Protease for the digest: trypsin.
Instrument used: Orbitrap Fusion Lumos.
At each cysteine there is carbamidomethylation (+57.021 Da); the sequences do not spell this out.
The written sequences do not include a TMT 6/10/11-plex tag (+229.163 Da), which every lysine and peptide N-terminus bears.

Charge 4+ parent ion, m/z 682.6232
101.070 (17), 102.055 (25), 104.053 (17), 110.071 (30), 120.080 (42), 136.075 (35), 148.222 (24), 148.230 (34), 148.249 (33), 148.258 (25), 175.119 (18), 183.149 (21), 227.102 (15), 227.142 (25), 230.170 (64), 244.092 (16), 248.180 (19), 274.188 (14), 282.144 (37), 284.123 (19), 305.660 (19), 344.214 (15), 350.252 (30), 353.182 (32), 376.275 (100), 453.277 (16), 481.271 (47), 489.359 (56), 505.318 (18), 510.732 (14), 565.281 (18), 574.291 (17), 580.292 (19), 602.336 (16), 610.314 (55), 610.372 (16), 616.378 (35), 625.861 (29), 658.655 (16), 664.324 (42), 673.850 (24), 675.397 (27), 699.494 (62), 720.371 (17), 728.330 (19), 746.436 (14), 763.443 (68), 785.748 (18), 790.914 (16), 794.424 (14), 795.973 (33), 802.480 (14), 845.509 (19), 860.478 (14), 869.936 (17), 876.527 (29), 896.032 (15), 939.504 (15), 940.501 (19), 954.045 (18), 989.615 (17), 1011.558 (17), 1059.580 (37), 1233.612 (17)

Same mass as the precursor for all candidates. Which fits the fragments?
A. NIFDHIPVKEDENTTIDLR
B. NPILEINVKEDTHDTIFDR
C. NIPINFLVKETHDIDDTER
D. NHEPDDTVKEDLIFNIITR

Which one? D, NHEPDDTVKEDLIFNIITR.

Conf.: 0.99
Annotated peaks:
- y1 +R, 175.12
- y5, 616.38
- y6 +F, 763.44
- y7 +I, 876.53
- y8 +L, 989.62
- y11++ +KED, 795.97
- y12++ +V, 845.51
- y13++ +T, 896.03
- y16++ +PDD, 1059.58
- b1 +N, 344.21
- b2 +H, 481.27
- b3 +E, 610.31
- b3++, 305.66
- b11++, 869.94
- b11+++, 580.29
- b7-H2O++, 510.73
- a2, 453.28
- internal KED, 602.34
- imm E, 102.06
- imm H, 110.07
- imm F, 120.08
- cleaved tag, 230.17